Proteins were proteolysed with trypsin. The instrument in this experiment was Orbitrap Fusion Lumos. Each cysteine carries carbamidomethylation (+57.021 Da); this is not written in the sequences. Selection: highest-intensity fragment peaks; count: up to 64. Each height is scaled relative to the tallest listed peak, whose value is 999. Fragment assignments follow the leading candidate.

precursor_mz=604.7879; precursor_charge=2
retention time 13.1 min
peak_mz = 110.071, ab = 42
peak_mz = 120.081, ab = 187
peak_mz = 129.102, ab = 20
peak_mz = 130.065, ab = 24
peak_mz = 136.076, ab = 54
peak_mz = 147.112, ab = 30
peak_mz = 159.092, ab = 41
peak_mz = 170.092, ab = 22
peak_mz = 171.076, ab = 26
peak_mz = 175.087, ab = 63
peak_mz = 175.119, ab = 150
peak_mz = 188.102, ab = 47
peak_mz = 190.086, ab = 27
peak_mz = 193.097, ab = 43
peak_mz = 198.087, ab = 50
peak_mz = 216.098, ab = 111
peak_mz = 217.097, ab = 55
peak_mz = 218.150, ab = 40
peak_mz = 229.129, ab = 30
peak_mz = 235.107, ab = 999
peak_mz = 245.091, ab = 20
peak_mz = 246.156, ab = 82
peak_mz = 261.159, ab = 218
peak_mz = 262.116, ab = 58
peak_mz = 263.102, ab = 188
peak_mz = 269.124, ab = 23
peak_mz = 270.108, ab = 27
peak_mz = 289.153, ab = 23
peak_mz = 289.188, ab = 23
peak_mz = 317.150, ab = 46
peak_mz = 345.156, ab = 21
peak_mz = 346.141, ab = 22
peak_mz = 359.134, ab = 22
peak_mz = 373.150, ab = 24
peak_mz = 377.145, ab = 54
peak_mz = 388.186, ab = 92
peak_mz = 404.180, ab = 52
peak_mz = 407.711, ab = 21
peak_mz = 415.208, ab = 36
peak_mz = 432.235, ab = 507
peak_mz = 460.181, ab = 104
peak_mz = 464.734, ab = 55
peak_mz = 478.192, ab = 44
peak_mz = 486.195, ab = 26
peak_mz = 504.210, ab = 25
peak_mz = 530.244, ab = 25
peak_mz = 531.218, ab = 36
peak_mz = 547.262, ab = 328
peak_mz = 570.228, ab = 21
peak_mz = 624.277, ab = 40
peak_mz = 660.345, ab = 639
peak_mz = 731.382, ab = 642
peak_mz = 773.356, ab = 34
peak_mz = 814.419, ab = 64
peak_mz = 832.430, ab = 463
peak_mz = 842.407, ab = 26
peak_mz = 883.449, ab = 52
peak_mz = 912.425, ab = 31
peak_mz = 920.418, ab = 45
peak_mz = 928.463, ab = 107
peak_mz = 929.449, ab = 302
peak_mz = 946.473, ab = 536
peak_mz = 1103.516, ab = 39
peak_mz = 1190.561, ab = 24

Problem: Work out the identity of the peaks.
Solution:
imm(F)	120.08
imm(W)	159.09
y(1)	175.12
internal NT-CO	188.10
internal NT-H2O	198.09
internal NT	216.10
y(2)-NH3	229.13
a(2)	235.11
b(2)-H2O	245.09
y(2)	246.16
internal FN	262.12
b(2)	263.10
b(3)-H2O	359.13
internal DWA	373.15
b(3)	377.15
y(7)-H2O++	407.71
y(3)-NH3	415.21
y(3)	432.24
b(4)-H2O	460.18
y(8)-H2O++	464.73
b(4)	478.19
b(5)-H2O	531.22
y(4)	547.26
y(5)	660.35
y(6)	731.38
y(7)-H2O	814.42
y(7)	832.43
y(8)-H2O	928.46
y(8)-NH3	929.45
y(8)	946.47

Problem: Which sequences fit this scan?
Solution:
- DFNTALDWAR, 0.99